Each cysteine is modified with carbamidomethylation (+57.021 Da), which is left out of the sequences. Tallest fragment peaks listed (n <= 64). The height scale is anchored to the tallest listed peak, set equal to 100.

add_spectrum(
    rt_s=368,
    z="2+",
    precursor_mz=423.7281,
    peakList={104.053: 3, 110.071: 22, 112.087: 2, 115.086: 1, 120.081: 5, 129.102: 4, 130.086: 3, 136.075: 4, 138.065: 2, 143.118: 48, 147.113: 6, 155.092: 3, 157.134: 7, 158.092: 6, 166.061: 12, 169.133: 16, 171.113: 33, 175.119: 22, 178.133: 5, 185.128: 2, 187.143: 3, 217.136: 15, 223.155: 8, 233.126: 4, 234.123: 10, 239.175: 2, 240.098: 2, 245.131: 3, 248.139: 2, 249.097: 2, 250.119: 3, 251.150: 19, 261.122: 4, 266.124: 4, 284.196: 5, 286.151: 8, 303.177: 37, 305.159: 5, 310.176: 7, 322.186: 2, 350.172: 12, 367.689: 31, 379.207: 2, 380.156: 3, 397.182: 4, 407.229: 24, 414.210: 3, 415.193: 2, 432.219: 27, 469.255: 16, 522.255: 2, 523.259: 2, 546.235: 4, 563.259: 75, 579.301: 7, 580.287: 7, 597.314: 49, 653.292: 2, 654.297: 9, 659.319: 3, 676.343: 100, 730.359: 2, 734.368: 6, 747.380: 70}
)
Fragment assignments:
676.343 y5
563.259 y4
747.380 y6
143.118 a2
303.177 y2
171.113 b2
432.219 y3
175.119 y1
217.136 LM-CO internal
286.151 y2-NH3
157.134 AL-CO internal
158.092 y1-NH3
284.196 b3
546.235 y4-NH3
245.131 LM internal
104.053 Imm-M
659.319 y5-NH3
414.210 y3-H2O
415.193 y3-NH3
185.128 AL internal
730.359 y6-NH3
112.087 Imm-R-NH3
Best hit: VALMEQR
P(correct): 0.99
Error: -1.5 ppm
Bonds covered: 6 of 6
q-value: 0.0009
Observed mass: 845.442 Da
Order not fixed by the main ion series: none

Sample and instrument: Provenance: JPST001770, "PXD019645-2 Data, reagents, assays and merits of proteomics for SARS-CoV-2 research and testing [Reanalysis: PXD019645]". The proteins underwent trypsin digestion. MS used: Orbitrap Fusion Lumos.